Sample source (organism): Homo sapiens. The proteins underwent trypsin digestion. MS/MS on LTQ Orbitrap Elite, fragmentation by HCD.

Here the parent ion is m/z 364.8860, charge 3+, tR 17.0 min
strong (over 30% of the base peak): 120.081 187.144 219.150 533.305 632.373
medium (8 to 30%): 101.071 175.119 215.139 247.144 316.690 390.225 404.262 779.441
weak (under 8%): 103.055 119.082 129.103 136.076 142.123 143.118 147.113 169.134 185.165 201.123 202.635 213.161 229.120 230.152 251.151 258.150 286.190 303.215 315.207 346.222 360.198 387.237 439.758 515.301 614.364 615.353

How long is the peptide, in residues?
Peptide length = 9 residues.

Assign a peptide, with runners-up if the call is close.
TIVFVETKR, 99%

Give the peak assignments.
immonium F: 120.081
y1: 175.119
int. IV-CO: 185.165
a2: 187.144
int. VE-CO: 201.123
y3^2: 202.635
int. IV: 213.161
b2: 215.139
int. VF-CO: 219.150
int. VE: 229.120
int. TK: 230.152
int. VF: 247.144
y4-H2O^2: 258.150
y2-NH3: 286.190
y2: 303.215
y5^2: 316.690
y3-NH3: 387.237
y6^2: 390.225
y3: 404.262
y7^2: 439.758
y4: 533.305
y5-H2O: 614.364
y5: 632.373
y6: 779.441

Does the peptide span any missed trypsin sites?
The count is 1, after K8.

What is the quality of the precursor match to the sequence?
+2.1 ppm, based on a calculated m/z of 364.8852.

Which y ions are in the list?
y1, y2, y3, y4, y5, y6 and y7.